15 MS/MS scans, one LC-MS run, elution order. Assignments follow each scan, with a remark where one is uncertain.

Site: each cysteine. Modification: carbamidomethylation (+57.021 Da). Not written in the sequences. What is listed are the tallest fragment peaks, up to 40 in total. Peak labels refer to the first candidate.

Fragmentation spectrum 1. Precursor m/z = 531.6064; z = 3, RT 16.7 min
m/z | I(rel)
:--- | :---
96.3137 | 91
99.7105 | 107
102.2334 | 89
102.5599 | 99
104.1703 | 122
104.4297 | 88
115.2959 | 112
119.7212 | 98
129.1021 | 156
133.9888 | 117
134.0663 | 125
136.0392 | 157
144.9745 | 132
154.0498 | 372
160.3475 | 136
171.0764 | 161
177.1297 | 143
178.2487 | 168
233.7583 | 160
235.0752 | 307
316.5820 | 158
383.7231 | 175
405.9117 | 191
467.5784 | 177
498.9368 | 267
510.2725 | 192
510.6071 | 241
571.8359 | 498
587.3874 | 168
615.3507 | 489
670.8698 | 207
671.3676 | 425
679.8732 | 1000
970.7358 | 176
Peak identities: 679.8732 [y13^2+], 571.8359 [y11^2+], 615.3507 [y12^2+], 671.3676 [y13-NH3^2+], 235.0752 [b2], 510.6071 [precursor-CH4SO^3+ isotope], 670.8698 [y13-H2O^2+], 510.2725 [precursor-CH4SO^3+], 171.0764 [b2-CH4SO], 129.1021 [y1-H2O]
ID: SM[Oxidation]ESGANANLKKAQK - 60%; something else - 40%

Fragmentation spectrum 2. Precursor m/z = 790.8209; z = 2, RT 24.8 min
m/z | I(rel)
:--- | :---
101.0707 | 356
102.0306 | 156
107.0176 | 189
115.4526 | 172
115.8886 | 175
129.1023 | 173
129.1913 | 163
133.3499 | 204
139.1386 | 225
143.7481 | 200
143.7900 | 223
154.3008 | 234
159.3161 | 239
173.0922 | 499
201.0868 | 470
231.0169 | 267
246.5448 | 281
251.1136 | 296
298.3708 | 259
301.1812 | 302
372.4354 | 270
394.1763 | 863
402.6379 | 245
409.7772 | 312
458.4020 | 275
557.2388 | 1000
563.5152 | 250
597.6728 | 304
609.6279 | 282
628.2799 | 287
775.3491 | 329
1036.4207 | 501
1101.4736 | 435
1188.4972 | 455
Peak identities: 557.2388 [y4], 394.1763 [y3], 1036.4207 [y8], 173.0922 [a2], 201.0868 [b2], 1188.4972 [y10-CH4SO], 1101.4736 [y9-CH4SO], 101.0707 [imm(Q)], 775.3491 [y6], 628.2799 [y5], 129.1023 [y1-H2O]
ID: AEQSENM[Oxidation]FAYCSK - 99%
Bond coverage: 6 of 12
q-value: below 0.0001

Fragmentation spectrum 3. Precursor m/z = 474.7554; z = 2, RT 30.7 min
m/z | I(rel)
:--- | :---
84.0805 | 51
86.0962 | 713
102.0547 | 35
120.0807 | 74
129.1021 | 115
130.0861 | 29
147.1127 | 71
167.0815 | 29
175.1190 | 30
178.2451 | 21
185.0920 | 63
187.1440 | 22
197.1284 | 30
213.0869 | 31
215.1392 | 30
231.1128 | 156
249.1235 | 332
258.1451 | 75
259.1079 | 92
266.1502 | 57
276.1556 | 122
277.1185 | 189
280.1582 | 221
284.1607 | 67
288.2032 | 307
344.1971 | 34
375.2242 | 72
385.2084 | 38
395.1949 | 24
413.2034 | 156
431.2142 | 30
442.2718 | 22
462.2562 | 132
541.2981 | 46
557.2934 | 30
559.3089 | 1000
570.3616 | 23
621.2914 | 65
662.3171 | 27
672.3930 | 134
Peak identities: 559.3089 [y5], 86.0962 [imm(L/I)], 249.1235 [a2], 280.1582 [y5^2+], 277.1185 [b2], 413.2034 [internal PSVE], 672.3930 [y6], 462.2562 [y4], 276.1556 [y2], 129.1021 [y1-H2O], 259.1079 [b2-H2O], 258.1451 [y2-H2O], 120.0807 [imm(F)], 375.2242 [y3], 147.1127 [y1], 284.1607 [internal PSV], 185.0920 [internal PS], 266.1502 [internal PSV-H2O], 84.0805 [imm(K-NH3)], 541.2981 [y5-H2O], 102.0547 [a1], 130.0861 [y1-NH3], 167.0815 [internal PS-H2O]
ID: EFIPSVEK - 99%
Bond coverage: 6 of 7
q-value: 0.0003

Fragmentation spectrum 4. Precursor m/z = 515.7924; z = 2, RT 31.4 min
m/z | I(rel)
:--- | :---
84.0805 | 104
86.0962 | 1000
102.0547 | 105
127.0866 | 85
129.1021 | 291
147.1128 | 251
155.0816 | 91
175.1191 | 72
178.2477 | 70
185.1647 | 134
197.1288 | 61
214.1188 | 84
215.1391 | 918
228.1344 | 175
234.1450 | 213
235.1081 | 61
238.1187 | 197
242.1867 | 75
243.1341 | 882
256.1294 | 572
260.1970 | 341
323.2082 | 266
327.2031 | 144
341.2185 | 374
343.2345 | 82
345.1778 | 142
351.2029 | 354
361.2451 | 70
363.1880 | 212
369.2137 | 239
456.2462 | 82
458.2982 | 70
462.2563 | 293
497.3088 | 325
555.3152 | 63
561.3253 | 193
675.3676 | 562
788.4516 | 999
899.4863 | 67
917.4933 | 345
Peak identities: 86.0962 [imm(L/I)], 788.4516 [y7], 215.1391 [a2], 243.1341 [b2], 675.3676 [y6], 917.4933 [y8], 462.2563 [y4], 129.1021 [y1-H2O], 147.1128 [y1], 234.1450 [y2], 363.1880 [y3], 561.3253 [y5], 228.1344 [internal IN], 327.2031 [internal INV], 345.1778 [y3-H2O], 102.0547 [imm(E)], 84.0805 [imm(K-NH3)], 214.1188 [internal NV], 456.2462 [internal EINV], 899.4863 [y8-H2O]
ID: LEINVVESK - 99%
Bond coverage: 8 of 8
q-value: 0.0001

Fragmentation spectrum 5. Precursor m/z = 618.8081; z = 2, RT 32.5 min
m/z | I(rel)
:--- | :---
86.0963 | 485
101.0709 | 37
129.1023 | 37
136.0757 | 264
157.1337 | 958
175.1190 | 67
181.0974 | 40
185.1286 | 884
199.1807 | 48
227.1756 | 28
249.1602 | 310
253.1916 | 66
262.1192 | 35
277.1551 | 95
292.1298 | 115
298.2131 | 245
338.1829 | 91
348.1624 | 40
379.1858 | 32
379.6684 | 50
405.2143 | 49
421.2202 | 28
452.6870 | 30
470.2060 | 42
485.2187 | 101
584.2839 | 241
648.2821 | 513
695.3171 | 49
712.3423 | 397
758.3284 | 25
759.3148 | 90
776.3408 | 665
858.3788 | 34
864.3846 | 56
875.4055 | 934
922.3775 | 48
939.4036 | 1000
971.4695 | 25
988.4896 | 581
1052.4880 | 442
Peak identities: 939.4036 [y6], 157.1337 [a2], 875.4055 [y6-CH4SO], 185.1286 [b2], 776.3408 [y5], 988.4896 [y7-CH4SO], 648.2821 [y4], 86.0963 [imm(L/I)], 1052.4880 [y7], 712.3423 [y5-CH4SO], 249.1602 [internal IY-CO], 136.0757 [imm(Y)], 298.2131 [b3], 584.2839 [y4-CH4SO], 292.1298 [internal YQ], 485.2187 [y3], 277.1551 [internal IY], 338.1829 [y2], 759.3148 [y5-NH3], 175.1190 [y1], 405.2143 [internal IYQ], 922.3775 [y6-NH3], 199.1807 [internal II-CO], 470.2060 [y6^2+], 101.0709 [imm(Q)], 421.2202 [y3-CH4SO], 227.1756 [internal II]
ID: AIIYQYM[Oxidation]YR - 99%
Bond coverage: 7 of 8
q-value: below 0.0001

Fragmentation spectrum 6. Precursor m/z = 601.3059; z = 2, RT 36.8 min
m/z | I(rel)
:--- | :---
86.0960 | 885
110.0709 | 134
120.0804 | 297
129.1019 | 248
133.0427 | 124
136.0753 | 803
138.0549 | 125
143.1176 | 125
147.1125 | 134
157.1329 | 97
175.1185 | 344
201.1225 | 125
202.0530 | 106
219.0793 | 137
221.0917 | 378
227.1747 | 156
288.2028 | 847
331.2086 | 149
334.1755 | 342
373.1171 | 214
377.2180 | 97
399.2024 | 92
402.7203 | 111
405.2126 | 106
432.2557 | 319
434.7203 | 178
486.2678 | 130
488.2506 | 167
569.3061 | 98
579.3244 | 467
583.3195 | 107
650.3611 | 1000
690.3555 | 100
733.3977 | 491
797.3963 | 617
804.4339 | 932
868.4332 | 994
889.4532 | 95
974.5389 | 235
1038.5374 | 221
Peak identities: 650.3611 [y6], 868.4332 [y8], 804.4339 [y8-CH4SO], 86.0960 [imm(L/I)], 136.0753 [imm(Y)], 797.3963 [y7], 733.3977 [y7-CH4SO], 579.3244 [y5], 221.0917 [b2], 175.1185 [y1], 334.1755 [b3], 432.2557 [y4], 120.0804 [imm(F)], 974.5389 [y10-CH4SO], 1038.5374 [y10], 434.7203 [y8^2+], 488.2506 [b5-CH4SO], 331.2086 [y3], 219.0793 [internal AM[Oxidation]], 402.7203 [y8-CH4SO^2+], 405.2126 [b4], 569.3061 [precursor-CH4SO^2+], 377.2180 [a4], 399.2024 [y7^2+]
ID: YGIAM[Oxidation]AFTGVR - 99%
Bond coverage: 9 of 10
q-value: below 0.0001

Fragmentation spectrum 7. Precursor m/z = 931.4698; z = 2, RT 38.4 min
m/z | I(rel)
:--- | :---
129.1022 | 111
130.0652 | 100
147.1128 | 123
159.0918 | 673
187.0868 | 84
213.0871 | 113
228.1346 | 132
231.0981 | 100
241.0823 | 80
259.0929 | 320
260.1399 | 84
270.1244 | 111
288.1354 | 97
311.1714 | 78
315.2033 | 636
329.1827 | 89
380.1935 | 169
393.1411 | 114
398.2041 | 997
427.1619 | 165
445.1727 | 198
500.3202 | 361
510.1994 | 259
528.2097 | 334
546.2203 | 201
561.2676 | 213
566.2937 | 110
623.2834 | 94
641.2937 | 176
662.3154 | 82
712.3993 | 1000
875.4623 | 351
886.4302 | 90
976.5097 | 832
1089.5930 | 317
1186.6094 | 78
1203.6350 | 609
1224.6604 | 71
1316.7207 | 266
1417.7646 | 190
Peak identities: 712.3993 [y7], 398.2041 [internal PDGK], 976.5097 [y9], 159.0918 [imm(W)], 315.2033 [y3], 1203.6350 [y11], 500.3202 [y5], 875.4623 [y8], 528.2097 [b4-H2O], 259.0929 [b2], 1089.5930 [y10], 1316.7207 [y12], 546.2203 [b4], 445.1727 [b3], 1417.7646 [y13], 641.2937 [b5-H2O], 427.1619 [b3-H2O], 228.1346 [internal LN], 147.1128 [y1], 213.0871 [internal PD], 270.1244 [internal WT-H2O], 129.1022 [y1-H2O], 566.2937 [internal PDGKPA], 231.0981 [a2], 288.1354 [internal WT], 886.4302 [b7], 329.1827 [internal TLN], 260.1399 [internal WT-CO], 241.0823 [b2-H2O], 1186.6094 [y11-NH3], 311.1714 [internal TLN-H2O]
ID: EEWTLNITYPDGKPAK - 99%
Bond coverage: 11 of 15
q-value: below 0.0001

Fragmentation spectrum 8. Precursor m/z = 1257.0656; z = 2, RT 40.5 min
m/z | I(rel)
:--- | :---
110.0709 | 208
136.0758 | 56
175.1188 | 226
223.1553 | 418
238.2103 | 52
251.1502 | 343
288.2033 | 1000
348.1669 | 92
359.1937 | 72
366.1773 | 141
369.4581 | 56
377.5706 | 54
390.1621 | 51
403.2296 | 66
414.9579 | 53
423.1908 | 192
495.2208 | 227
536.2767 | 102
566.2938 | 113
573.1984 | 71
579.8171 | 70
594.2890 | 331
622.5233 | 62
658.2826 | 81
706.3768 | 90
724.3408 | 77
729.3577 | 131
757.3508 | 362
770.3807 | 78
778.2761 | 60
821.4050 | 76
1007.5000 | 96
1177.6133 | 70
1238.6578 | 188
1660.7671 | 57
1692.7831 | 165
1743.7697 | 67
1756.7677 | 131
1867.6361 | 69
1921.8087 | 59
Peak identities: 223.1553 [a2], 757.3508 [b6], 251.1502 [b2], 594.2890 [b5], 495.2208 [b4], 110.0709 [imm(H)], 423.1908 [y3], 1692.7831 [y15-CH4SO], 366.1773 [b3], 1756.7677 [y15], 729.3577 [a6], 566.2938 [a5], 536.2767 [y4], 1007.5000 [y9-CH4SO], 348.1669 [b3-H2O], 706.3768 [y6-CH4SO], 770.3807 [y6], 821.4050 [y7-CH4SO], 359.1937 [y3-CH4SO], 573.1984 [internal PECEG], 1177.6133 [y11-CH4SO], 1743.7697 [b15], 136.0758 [imm(Y)]
ID: HIDEVYPECEGISVDYAIM[Oxidation]EK - 90%
Bond coverage: 8 of 20
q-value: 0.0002

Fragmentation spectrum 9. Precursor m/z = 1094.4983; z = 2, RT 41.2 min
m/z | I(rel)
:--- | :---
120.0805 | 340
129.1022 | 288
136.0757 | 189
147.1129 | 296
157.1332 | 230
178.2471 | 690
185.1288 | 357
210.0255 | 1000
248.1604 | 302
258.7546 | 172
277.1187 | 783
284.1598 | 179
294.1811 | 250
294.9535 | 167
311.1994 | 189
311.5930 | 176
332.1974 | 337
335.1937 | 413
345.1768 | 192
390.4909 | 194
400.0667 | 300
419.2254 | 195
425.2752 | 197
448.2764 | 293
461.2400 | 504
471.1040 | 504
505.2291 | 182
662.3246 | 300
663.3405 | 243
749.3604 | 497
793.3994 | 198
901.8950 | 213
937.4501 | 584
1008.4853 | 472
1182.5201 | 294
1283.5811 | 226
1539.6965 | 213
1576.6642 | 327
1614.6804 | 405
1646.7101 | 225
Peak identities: 461.2400 [b4], 335.1937 [y3], 1614.6804 [y15], 185.1288 [b2], 120.0805 [imm(F)], 332.1974 [b3], 248.1604 [y2], 147.1129 [y1], 448.2764 [y4], 129.1022 [y1-H2O], 157.1332 [a2], 1283.5811 [y12], 505.2291 [internal FEID]
ID: AIFEIDSETM[Oxidation]AGSNEEISTK - 99%
Bond coverage: 9 of 19
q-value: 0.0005

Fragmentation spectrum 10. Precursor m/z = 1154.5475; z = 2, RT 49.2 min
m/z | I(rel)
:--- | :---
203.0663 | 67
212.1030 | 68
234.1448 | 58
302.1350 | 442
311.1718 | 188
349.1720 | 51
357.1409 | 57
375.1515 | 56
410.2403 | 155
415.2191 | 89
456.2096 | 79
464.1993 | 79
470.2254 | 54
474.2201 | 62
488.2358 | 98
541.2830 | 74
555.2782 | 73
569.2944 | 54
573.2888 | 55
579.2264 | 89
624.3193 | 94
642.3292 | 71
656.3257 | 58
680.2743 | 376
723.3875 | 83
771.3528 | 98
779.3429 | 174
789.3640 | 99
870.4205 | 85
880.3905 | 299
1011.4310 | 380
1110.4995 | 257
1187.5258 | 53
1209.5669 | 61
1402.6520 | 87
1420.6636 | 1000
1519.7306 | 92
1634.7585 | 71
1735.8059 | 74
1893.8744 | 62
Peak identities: 1420.6636 [y13], 302.1350 [b3], 1011.4310 [y9], 680.2743 [y6], 880.3905 [y8], 1110.4995 [y10], 311.1718 [internal VPN], 779.3429 [y7], 410.2403 [internal VPNV], 789.3640 [b8], 771.3528 [b8-H2O], 1519.7306 [y14], 415.2191 [b4], 579.2264 [y5], 1402.6520 [y13-H2O], 870.4205 [b9-H2O], 464.1993 [y4], 1735.8059 [y16], 541.2830 [internal PNVVM], 555.2782 [b6-H2O], 1634.7585 [y15], 642.3292 [internal PNVVMT], 212.1030 [internal PN], 203.0663 [b2], 1893.8744 [y18], 1209.5669 [y11], 234.1448 [y2], 656.3257 [b7-H2O], 375.1515 [internal GTTD], 573.2888 [b6], 349.1720 [y3]
ID: SDVLGTTDVPNVVMTVTDDDSK - 99%
Bond coverage: 17 of 21
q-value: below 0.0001

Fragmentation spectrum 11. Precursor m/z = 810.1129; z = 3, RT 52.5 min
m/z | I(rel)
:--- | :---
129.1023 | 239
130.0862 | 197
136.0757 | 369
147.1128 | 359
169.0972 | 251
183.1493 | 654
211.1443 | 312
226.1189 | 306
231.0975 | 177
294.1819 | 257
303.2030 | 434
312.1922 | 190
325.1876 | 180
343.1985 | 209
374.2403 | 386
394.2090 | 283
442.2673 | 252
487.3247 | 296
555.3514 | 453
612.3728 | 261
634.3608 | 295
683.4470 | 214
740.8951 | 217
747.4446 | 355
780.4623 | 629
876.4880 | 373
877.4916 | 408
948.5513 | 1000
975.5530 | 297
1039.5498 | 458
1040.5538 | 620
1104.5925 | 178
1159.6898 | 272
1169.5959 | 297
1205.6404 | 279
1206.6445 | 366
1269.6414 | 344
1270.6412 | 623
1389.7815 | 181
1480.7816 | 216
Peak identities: 948.5513 [b10], 183.1493 [internal PI-CO], 780.4623 [b8], 1270.6412 [y11 isotope], 1040.5538 [y9 isotope], 1039.5498 [y9], 555.3514 [b5], 303.2030 [y3], 877.4916 [y8 isotope], 374.2403 [y4], 876.4880 [y8], 136.0757 [imm(Y)], 1206.6445 [y11-CH4SO isotope], 147.1128 [y1], 747.4446 [y7], 1269.6414 [y11], 211.1443 [internal PI], 226.1189 [b2-H2O], 975.5530 [y9-CH4SO], 487.3247 [y5], 634.3608 [y6], 1205.6404 [y11-CH4SO], 612.3728 [b6], 294.1819 [internal PIT-H2O], 442.2673 [b4], 169.0972 [internal PA], 129.1023 [y1-H2O], 683.4470 [y7-CH4SO], 343.1985 [b3], 130.0862 [y1-NH3], 312.1922 [internal PIT], 325.1876 [b3-H2O], 1104.5925 [y10-CH4SO], 231.0975 [internal TE]
ID: DKVVIGPAPAPITEYELM[Oxidation]IAGVK selected as M+1 - 90%
Bond coverage: 15 of 22

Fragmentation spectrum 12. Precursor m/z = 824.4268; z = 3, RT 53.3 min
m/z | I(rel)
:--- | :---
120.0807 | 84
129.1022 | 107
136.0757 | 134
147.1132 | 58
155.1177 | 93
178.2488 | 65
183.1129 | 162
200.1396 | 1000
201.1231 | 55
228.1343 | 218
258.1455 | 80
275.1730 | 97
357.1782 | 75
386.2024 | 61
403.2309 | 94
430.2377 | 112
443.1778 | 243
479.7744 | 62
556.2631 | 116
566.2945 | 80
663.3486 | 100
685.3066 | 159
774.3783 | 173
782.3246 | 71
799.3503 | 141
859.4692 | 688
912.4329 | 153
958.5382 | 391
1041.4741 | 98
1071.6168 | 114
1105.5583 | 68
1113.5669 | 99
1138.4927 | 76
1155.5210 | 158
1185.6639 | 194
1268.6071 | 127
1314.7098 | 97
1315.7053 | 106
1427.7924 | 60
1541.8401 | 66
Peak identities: 200.1396 [a2], 859.4692 [y7-H2O], 958.5382 [y8-H2O], 443.1778 [internal PTED], 228.1343 [b2], 1185.6639 [y10-H2O], 685.3066 [internal PTEDLE], 912.4329 [b8], 136.0757 [imm(Y)], 1268.6071 [b11], 556.2631 [internal PTEDL], 1071.6168 [y9-H2O], 430.2377 [y7-H2O^2+], 129.1022 [y1-H2O], 1315.7053 [y11-H2O isotope], 663.3486 [y5], 1113.5669 [y19-H2O^2+], 275.1730 [y2], 1314.7098 [y11-H2O], 403.2309 [y3], 258.1455 [y2-NH3], 566.2945 [y4], 357.1782 [internal LEN], 1541.8401 [y13-H2O], 479.7744 [y8-H2O^2+], 386.2024 [y3-NH3], 1427.7924 [y12-H2O], 147.1132 [y1]
ID: NIPTEDLENLENLVLTPYQQK - 85%; something else - 15%
Bond coverage: 8 of 20
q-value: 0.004

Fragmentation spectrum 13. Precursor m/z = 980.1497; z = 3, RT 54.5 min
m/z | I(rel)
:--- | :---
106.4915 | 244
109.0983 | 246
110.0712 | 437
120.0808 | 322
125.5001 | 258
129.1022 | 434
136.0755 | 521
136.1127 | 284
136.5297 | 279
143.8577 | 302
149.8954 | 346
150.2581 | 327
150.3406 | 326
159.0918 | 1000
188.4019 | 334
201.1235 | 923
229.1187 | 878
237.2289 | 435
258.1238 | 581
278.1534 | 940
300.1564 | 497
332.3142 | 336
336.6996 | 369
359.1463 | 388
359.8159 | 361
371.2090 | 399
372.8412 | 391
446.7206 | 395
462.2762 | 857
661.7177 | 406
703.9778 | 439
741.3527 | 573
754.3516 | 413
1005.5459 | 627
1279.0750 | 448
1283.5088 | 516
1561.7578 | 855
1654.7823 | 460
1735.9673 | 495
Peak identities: 159.0918 [imm(W)], 278.1534 [y2], 201.1235 [a2], 229.1187 [b2], 462.2762 [y4], 1561.7578 [b15], 1005.5459 [y9], 300.1564 [b3], 110.0712 [imm(H)], 129.1022 [y1-H2O], 371.2090 [internal LAW]
ID: DLAWIALHGPMGSPDPM[Oxidation]QTNQSIAIMK - 40%; DLAWIALHGPM[Oxidation]GSPDPMQTNQSIAIMK - 20%; something else - 40%
Positional isomers that this scan does not fully resolve.

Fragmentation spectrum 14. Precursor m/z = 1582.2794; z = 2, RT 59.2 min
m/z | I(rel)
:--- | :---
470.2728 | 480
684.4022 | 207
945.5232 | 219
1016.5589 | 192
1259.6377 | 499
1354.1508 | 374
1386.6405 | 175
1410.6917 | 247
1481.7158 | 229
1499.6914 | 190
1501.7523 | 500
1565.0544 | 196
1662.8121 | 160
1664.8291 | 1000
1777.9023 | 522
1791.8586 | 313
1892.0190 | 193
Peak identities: 1664.8291 [y14], 1777.9023 [y15], 1501.7523 [y13], 1259.6377 [y11], 470.2728 [y4], 1354.1508 [y24^2+], 1791.8586 [b16], 1410.6917 [y25^2+], 1481.7158 [b14-H2O], 945.5232 [y8], 684.4022 [y6], 1016.5589 [y9], 1386.6405 [b13], 1662.8121 [b15]
ID: TIELPAM[Oxidation]EEGDALIYELNEANFTLPPTR - 90%
Bond coverage: 11 of 27
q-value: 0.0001

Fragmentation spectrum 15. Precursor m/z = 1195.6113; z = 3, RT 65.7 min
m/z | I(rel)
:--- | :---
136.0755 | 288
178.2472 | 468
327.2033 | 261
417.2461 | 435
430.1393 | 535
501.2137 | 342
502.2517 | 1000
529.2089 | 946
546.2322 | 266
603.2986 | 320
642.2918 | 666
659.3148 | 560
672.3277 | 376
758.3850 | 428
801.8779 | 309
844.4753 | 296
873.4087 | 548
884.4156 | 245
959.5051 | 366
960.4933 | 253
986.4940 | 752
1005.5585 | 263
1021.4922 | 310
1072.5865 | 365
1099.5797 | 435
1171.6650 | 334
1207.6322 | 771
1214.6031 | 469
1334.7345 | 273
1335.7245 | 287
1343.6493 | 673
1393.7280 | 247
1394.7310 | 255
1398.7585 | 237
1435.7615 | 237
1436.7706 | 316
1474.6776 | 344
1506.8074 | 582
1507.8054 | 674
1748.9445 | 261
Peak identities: 502.2517 [y4], 986.4940 [b9], 1507.8054 [y13 isotope], 1343.6493 [b12], 1506.8074 [y13], 659.3148 [b6], 873.4087 [b8], 1214.6031 [b11], 1099.5797 [b10], 758.3850 [b7], 672.3277 [b12^2+], 959.5051 [y8], 1072.5865 [y9], 1474.6776 [b13], 1171.6650 [y10], 603.2986 [y5], 1436.7706 [y12 isotope], 801.8779 [b14^2+], 844.4753 [y7], 136.0755 [imm(Y)], 1334.7345 [y11], 546.2322 [b5], 1435.7615 [y12]
ID: ASYSHLVDILDEMQISYIATYVIDKLTPEEK - 99%
Bond coverage: 19 of 30
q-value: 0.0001

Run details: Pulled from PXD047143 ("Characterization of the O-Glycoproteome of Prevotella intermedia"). Taxonomy: Prevotella intermedia ATCC 25611 = DSM 20706. Conditions of this sample: strain: ATCC 25611. enzyme=trypsin. The peptides were measured on Orbitrap Fusion Lumos.